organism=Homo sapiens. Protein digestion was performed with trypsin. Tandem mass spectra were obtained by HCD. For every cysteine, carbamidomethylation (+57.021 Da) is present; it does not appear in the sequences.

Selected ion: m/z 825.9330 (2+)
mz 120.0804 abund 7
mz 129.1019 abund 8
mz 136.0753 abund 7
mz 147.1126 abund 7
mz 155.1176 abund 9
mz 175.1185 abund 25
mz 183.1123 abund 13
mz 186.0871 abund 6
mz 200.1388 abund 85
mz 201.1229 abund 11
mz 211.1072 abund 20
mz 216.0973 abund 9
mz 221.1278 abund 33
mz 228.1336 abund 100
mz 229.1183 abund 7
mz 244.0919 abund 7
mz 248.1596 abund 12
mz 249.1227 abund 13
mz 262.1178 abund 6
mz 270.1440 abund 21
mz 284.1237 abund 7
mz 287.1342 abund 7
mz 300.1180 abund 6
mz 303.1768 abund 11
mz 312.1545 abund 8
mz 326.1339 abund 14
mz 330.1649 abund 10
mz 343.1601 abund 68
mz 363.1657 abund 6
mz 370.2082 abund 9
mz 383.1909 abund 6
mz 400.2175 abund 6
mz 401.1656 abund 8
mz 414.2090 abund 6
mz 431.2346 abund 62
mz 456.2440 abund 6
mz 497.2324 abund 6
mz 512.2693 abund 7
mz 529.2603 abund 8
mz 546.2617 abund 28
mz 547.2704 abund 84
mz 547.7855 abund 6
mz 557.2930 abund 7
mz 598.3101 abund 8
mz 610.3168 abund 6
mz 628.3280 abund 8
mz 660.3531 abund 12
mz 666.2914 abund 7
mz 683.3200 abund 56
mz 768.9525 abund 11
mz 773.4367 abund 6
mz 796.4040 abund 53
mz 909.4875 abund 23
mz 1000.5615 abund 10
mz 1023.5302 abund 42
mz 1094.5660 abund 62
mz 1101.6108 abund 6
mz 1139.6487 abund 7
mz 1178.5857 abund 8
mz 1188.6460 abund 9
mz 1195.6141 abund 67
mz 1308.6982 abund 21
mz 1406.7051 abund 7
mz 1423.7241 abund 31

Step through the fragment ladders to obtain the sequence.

With m/z 825.9330 and charge 2+, the precursor has a neutral mass of 1649.851 Da.

The y ladder begins at 19.018 (water plus a proton) and is read from the C-terminus:
y1 175.1185: +156.1007 = R
y(n) 303.1768: +128.0583 = possibly Q, or A + G (order not shown)
y(n) 431.2346: +128.0578 = Q
y(n) 546.2617: +115.0271 = D
y(n) 683.3200: +137.0583 = H
y(n) 796.4040: +113.0840 = L/I
y(n) 909.4875: +113.0835 = L/I
y(n) 1023.5302: +114.0427 = N
y(n) 1094.5660: +71.0358 = A
y(n) 1195.6141: +101.0481 = T
y(n) 1308.6982: +113.0841 = L/I
y(n) 1423.7241: +115.0259 = D
MH+ minus the last y ion: 227.13 = possibly A + R, or L/I + N, or Q + V (order not shown)

b ladder (N-terminus first), start = proton (1.007):
b2 228.1336: +227.1263 = possibly A + R, or L/I + N, or Q + V (order not shown)
b3 343.1601: +115.0265 = D
b4 456.2440: +113.0839 = L/I
b5 557.2930: +101.0490 = T
b6 628.3280: +71.0350 = A

Together the steps give (227.1263 Da)DLTANLLHDQ(128.0583 Da)R, with each open stretch written as its mass. Mass does not tell L from I, so L stands for either.

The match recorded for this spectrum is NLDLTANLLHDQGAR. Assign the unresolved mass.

227.1263 = NL (calculated 227.127)
128.0583 = GA (calculated 128.059)
Its calculated mass is 1649.849 Da, and the precursor gives 1649.851.

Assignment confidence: high, 99%
What each peak is:
ion	m/z
b2	228.1336
a2	200.1388
b3	343.1601
y11	1195.6141
y10	1094.5660
y4	431.2346
y6	683.3200
y7	796.4040
y9	1023.5302
y13	1423.7241
y5	546.2617
y1	175.1185
y8	909.4875
y12	1308.6982
b2-NH3	211.1072
b3-NH3	326.1339
int(LD-CO)	201.1229
y3	303.1768
int(DLT)	330.1649
int(DQ-CO)	216.0973
int(DLT-H2O)	312.1545
y11++	598.3101
y11-NH3	1178.5857
b6	628.3280
y13-NH3	1406.7051
y6-NH3	666.2914
b5	557.2930
int(LD)	229.1183
int(TAN)	287.1342
int(DQ)	244.0919
y9++	512.2693
b4	456.2440
int(AN)	186.0871
y4-NH3	414.2090
y10++	547.7855
int(LTAN)	400.2175
b6-H2O	610.3168